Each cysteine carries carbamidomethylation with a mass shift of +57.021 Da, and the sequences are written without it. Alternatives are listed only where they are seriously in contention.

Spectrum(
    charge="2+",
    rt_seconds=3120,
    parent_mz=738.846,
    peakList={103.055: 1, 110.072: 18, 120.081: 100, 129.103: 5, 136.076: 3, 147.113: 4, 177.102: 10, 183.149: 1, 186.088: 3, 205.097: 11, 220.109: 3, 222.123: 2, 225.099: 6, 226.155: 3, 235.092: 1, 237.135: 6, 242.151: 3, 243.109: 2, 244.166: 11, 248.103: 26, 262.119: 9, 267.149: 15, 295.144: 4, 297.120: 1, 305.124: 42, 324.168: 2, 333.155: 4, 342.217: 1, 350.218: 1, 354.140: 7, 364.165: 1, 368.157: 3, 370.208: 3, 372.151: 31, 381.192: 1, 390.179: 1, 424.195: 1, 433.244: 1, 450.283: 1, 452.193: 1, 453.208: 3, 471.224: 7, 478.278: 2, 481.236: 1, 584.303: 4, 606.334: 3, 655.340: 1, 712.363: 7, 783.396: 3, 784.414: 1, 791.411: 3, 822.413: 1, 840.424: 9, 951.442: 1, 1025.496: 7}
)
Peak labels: {"235.092": "y2 +SE", "372.151": "y3 +H", "471.224": "y4 +V", "584.303": "y5 +L", "655.340": "y6 +A", "712.363": "y7 +G", "783.396": "y8 +A", "840.424": "y9 +G", "1025.496": "y11 +GQ", "248.103": "b2 +(+43.01)-GF", "305.124": "b3 +G", "452.193": "b4 +F", "354.140": "y3-H2O", "453.208": "y4-H2O", "822.413": "y9-H2O", "220.109": "a2", "424.195": "a4", "177.102": "int. FG-CO", "186.088": "int. GQ", "205.097": "int. FG", "225.099": "int. HS", "237.135": "int. VH", "242.151": "int. GAL", "243.109": "int. GQG", "262.119": "int. GFG", "324.168": "int. VHS", "333.155": "int. FGQ", "350.218": "int. LVH", "390.179": "int. GFGQ", "110.072": "imm. H", "120.081": "imm. F"}
Suggested sequence: (+43.01)-GFGFGQGAGALVHSE
Match confidence: very high, 99%
Alternative assignments: n/a
Theoretical neutral mass: 1475.6793 Da
Matched intensity: 82%
Backbone bonds with an ion: 11 of 14
Measured neutral mass: 1475.677 Da
Residues the ladder does not order: G1-F2, G5-Q6, S14-E15

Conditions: The origin of the sample is Homo sapiens. Method used for fragmentation: HCD.